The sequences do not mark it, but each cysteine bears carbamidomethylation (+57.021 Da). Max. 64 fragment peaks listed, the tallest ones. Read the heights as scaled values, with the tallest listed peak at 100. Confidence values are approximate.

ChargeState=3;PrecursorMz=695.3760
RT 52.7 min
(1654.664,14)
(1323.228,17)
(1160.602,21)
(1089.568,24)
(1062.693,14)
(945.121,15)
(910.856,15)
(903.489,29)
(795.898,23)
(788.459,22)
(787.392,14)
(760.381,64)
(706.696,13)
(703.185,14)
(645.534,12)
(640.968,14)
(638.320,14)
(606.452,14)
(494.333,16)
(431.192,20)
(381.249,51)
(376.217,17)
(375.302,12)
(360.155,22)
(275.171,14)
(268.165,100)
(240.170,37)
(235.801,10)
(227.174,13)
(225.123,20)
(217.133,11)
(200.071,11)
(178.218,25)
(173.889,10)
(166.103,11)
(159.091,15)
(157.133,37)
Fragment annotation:
159.091	imm. W
227.174	int. LL
240.170	a(2)
268.165	b(2)
275.171	y(3)
360.155	int. PFD
376.217	y(4)
381.249	b(3)
431.192	int. APFD
494.333	b(4)
638.320	y(12)^2
760.381	y(14)^2
787.392	y(15)-17^2
788.459	y(8)
795.898	y(15)^2
903.489	y(9)
1089.568	y(10)
1160.602	y(11)
Call: (+26.02)-LQLLAPFDAWDGKNITGAK, 90%
Modified residues: an acetaldehyde adduct on the N-terminus | Explained intensity: 64% | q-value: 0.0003 | Neutral mass: 2083.106 Da

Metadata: The sample was obtained from Flavobacterium johnsoniae UW101. The sample: strain: UW101; extract: SDS-PAGE gel bands, trypsin digest. Protease used: trypsin. The mass spectrometer used for acquisition was Orbitrap Fusion Lumos.